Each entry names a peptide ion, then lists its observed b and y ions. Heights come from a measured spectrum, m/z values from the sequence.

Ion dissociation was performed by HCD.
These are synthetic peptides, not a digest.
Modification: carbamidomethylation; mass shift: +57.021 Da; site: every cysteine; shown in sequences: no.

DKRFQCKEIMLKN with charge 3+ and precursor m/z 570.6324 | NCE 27
pic 725.371 / 100 = b11++
pic 133.061 / 61 = y1
pic 789.418 / 39 = b12++
pic 668.829 / 35 = b10++
pic 482.245 / 25 = b7++
pic 603.308 / 21 = b9++
pic 261.156 / 20 = y2
pic 546.766 / 19 = b8++
pic 747.407 / 10 = y6
pic 505.280 / 9 = y4
pic 618.364 / 9 = y5
pic 733.884 / 7 = y11++
pic 244.129 / 5 = b2
pic 374.240 / 5 = y3
pic 675.357 / 5 = b5
pic 518.270 / 3 = y8++
pic 418.198 / 2 = b6++
pic 1205.609 / 2 = b9
pic 963.483 / 2 = b7
pic 655.833 / 2 = y10++
pic 438.255 / 2 = y7++
pic 400.230 / 2 = b3
pic 253.144 / 1 = y4++

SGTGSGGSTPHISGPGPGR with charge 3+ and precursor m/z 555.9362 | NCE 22
pic 710.850 / 100 = y16++
pic 638.823 / 88 = y14++
pic 682.339 / 47 = y15++
pic 610.313 / 34 = y13++
pic 246.108 / 23 = b3
pic 520.244 / 18 = b12++
pic 761.374 / 15 = y17++
pic 538.286 / 13 = y11++
pic 303.130 / 13 = b4
pic 390.162 / 11 = b5
pic 627.321 / 10 = y7
pic 145.061 / 9 = b2
pic 669.308 / 9 = b16++
pic 487.762 / 9 = y10++
pic 483.267 / 7 = y5

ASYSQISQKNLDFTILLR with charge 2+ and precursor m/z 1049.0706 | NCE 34
pic 1447.827 / 100 = y12
pic 1104.641 / 70 = y9
pic 762.487 / 69 = y6
pic 1232.736 / 52 = y10
pic 175.119 / 31 = y1
pic 990.598 / 26 = y8
pic 1360.795 / 26 = y11
pic 1560.911 / 26 = y13
pic 877.514 / 25 = y7
pic 537.230 / 22 = b5
pic 409.172 / 20 = b4
pic 401.287 / 19 = y3
pic 615.419 / 14 = y5
pic 888.504 / 12 = y15++
pic 650.314 / 12 = b6
pic 322.140 / 12 = b3
pic 514.371 / 12 = y4
pic 288.203 / 11 = y2
pic 780.959 / 8 = y13++
pic 970.036 / 6 = y16++
pic 1776.001 / 6 = y15
pic 159.076 / 6 = b2
pic 724.417 / 5 = y12++
pic 1335.654 / 4 = b12
pic 1013.552 / 4 = y17++
pic 1107.543 / 4 = b10
pic 1688.969 / 3 = y14
pic 616.872 / 3 = y10++
pic 1220.627 / 3 = b11
pic 844.988 / 2 = y14++

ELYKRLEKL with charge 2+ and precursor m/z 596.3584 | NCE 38
pic 949.583 / 100 = y7
pic 786.520 / 44 = y6
pic 690.393 / 38 = b5
pic 658.425 / 34 = y5
pic 932.520 / 32 = b7
pic 530.811 / 32 = b8++
pic 132.102 / 21 = y1
pic 260.197 / 19 = y2

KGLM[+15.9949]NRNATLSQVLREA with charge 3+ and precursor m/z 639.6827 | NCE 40
pic 802.442 / 100 = y7
pic 894.973 / 62 = y16++
pic 915.526 / 38 = y8
pic 587.351 / 37 = y5
pic 715.410 / 36 = y6
pic 488.283 / 31 = y4
pic 1087.611 / 21 = y10
pic 1016.573 / 20 = y9
pic 736.402 / 17 = y13++
pic 375.199 / 17 = y3
pic 809.920 / 12 = y14++
pic 1201.654 / 9 = y11
pic 544.309 / 8 = y10++
pic 716.387 / 8 = b6
pic 186.124 / 6 = b2
pic 451.237 / 6 = b8++

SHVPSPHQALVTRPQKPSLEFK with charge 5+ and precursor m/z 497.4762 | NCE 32
pic 225.098 / 100 = b2
pic 324.167 / 48 = b3
pic 294.181 / 26 = y2
pic 715.412 / 21 = y12++
pic 627.023 / 19 = y16+++
pic 659.374 / 16 = y17+++
pic 720.393 / 15 = y6
pic 771.954 / 15 = y13++
pic 807.472 / 14 = y14++
pic 360.700 / 14 = y6++
pic 665.878 / 14 = y11++
pic 623.340 / 13 = y5
pic 147.113 / 11 = y1
pic 471.233 / 11 = b9++
pic 871.502 / 10 = y15++
pic 720.736 / 10 = y19+++
pic 536.308 / 8 = y4
pic 508.251 / 7 = b5
pic 435.714 / 7 = b8++
pic 688.385 / 6 = y18+++
pic 537.303 / 6 = y9++
pic 371.685 / 5 = b7++
pic 423.224 / 4 = y3
pic 527.775 / 4 = b10++
pic 615.354 / 4 = y10++
pic 605.304 / 4 = b6
pic 742.363 / 3 = b7
pic 577.309 / 3 = b11++
pic 581.337 / 2 = y15+++
pic 621.011 / 2 = b17+++
pic 940.031 / 2 = y16++
pic 538.651 / 2 = y14+++
pic 421.219 / 2 = b4
pic 477.277 / 2 = y12+++
pic 988.557 / 2 = y17++
pic 514.972 / 1 = y13+++
pic 470.925 / 1 = b13+++
pic 444.254 / 1 = y11+++
pic 650.022 / 1 = b18+++
pic 1073.599 / 1 = y9
pic 848.488 / 1 = y7
pic 799.445 / 1 = y21+++
pic 545.962 / 1 = b15+++

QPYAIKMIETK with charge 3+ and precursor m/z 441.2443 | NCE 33
pic 248.160 / 100 = y2
pic 621.328 / 81 = y5
pic 226.119 / 62 = b2
pic 490.287 / 50 = y4
pic 749.423 / 39 = y6
pic 147.113 / 37 = y1
pic 375.215 / 30 = y6++
pic 467.276 / 26 = y8++
pic 377.203 / 26 = y3
pic 548.807 / 20 = y9++
pic 431.757 / 14 = y7++
pic 862.507 / 8 = y7
pic 597.334 / 5 = y10++
pic 933.544 / 4 = y8
pic 588.310 / 3 = b10++
pic 311.167 / 3 = y5++
pic 245.647 / 2 = y4++
pic 389.182 / 1 = b3